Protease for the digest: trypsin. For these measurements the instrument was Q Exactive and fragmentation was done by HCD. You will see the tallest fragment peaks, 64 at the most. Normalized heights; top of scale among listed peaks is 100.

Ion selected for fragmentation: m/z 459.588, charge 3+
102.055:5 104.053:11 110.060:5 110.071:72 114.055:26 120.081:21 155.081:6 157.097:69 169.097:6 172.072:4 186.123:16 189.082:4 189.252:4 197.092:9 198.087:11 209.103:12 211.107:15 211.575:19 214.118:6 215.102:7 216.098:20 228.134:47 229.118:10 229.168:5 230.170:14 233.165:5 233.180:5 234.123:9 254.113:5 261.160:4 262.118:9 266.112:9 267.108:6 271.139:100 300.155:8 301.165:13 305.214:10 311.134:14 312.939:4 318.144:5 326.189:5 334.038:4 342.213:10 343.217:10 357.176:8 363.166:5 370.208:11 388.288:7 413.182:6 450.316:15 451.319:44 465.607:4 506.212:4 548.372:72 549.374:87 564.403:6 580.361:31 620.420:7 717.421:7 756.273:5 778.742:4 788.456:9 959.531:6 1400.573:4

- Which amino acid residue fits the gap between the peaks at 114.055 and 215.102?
  Delta = 101.047; match: threonine (T) (residue mass 101.048).

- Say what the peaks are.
  102.06 Imm-E, 110.07 Imm-H, 114.06 b1, 120.08 Imm-F, 197.09 b2-H2O, 215.10 b2, 305.21 whole tag, 311.13 b3-H2O, 363.17 internal TNF, 451.32 y1, 580.36 y2, 717.42 y3, 788.46 y4

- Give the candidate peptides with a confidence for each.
  [+42.0106]-ATNFLAHEK[+304.2071] (very strong, 99%)

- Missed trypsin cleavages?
  None were missed.

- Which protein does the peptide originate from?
  Elongation factor 1-delta (EEF1D, P29692), residues 2 to 10.

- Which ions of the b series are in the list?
  b1 and b2.

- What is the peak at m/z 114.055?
  That's b1 at m/z 114.055, in other words the first residue (A), charge 1+.